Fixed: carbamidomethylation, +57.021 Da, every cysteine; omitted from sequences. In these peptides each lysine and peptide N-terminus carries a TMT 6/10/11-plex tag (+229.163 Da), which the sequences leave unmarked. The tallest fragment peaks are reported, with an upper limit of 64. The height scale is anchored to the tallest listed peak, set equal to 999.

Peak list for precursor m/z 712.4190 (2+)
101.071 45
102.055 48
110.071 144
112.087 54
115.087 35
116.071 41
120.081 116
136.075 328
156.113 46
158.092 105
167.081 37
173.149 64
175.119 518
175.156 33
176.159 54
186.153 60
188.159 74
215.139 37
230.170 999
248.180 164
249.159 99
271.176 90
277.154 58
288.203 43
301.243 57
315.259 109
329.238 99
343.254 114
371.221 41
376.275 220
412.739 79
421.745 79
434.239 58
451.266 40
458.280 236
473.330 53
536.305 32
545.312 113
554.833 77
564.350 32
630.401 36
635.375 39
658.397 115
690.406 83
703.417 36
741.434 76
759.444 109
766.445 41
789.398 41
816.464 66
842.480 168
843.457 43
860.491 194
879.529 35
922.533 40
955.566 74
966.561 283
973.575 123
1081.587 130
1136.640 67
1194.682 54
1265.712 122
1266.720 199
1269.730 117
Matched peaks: immonium R-17 112.087 | immonium Y 136.075 | y1-17 158.092 | y1 175.119 | internal LT 215.139 | cleaved tag 230.170 | internal LY-28 249.159 | y2-17 271.176 | internal LY 277.154 | y2 288.203 | a1 315.259 | b1 343.254 | y3-17 434.239 | y3 451.266 | b2 458.280 | b3 545.312 | y4 564.350 | a4 630.401 | b4 658.397 | p-18^2+ 703.417 | b5-18 741.434 | b5 759.444 | y6 766.445 | b6-18 842.480 | b6 860.491 | y7 879.529 | b7-18 955.566 | y8 966.561 | b7 973.575 | y9 1081.587 | b8 1136.640
What it could be:
- LDSLTTLYLR | 0.99
Mods: only the fixed ones
Formula: C62[13C]4H111N14[15N]O19
Calculated monoisotopic mass: 1422.8285 Da
Mass error: -3.6 ppm
Matched intensity: 64%
Bonds covered: 9 of 9
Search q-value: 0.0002
Protein match: Leucine-rich repeat protein SHOC-2 (Shoc2, O88520)
Protein positions: 191-200
Order taken from the database: none

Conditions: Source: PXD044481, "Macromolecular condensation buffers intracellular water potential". The specimen is from Mus musculus. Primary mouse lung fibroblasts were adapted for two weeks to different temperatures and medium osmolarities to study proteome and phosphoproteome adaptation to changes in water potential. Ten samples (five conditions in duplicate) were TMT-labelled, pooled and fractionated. Sample conditions: material: primary lung fibroblasts; tmt channels: control, hypoosmotic, hyperosmotic, low temperature, high temperature (duplicates) mixed in one run. Protease for the digest: trypsin. Instrument = Q Exactive; fragmentation = HCD.